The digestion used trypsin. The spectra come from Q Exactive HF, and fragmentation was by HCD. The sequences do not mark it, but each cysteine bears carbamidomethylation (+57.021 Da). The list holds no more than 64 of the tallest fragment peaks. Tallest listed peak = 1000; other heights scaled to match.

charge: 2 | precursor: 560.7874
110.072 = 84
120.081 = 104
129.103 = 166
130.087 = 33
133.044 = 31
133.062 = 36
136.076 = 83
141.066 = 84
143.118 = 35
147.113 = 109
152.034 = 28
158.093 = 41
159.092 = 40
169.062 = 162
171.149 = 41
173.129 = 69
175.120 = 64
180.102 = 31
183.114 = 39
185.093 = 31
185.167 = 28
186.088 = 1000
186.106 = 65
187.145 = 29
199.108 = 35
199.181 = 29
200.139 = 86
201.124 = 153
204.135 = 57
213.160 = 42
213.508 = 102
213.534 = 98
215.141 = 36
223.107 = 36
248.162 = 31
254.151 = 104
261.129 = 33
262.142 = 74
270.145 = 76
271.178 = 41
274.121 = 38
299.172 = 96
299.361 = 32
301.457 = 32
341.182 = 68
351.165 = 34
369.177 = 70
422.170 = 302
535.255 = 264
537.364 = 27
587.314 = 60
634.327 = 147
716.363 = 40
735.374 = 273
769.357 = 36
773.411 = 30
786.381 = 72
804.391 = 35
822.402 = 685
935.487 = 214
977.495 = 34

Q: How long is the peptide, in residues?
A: Residue count: 10.

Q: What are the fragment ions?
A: 147.113 is y1 +K; 262.142 is y2 +D; 422.170 is y3 +C; 535.255 is y4 +I; 634.327 is y5 +V; 735.374 is y6 +T; 822.402 is y7 +S; 935.487 is y8 +I; 186.088 is b2 +AN; 299.172 is b3 +I; 129.103 is y1-H2O; 130.087 is y1-NH3; 804.391 is y7-H2O; 169.062 is b2-NH3; 369.177 is b4-NH3; 158.093 is a2; 271.178 is a3; 173.129 is internal-IS-CO; 183.114 is internal-IS-H2O; 185.167 is internal-VI-CO; 201.124 is internal-IS; 213.160 is internal-VI; 274.121 is internal-IC; 133.044 is immonium C(cam)

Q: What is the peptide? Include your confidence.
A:
  ANISTVICDK (firm)

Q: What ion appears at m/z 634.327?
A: The ion y5 gives the peak at m/z 634.327; it corresponds to the last 5 residues (VICDK), charge 1+.

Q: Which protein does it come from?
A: Long-chain-fatty-acid--CoA ligase 5 isoform X1 (acsl5, A0AC58GVC4), residues 178 to 187.

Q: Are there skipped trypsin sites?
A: No missed sites.

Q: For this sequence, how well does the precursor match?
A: m/z (calc) = 560.7870; error = +0.7 ppm.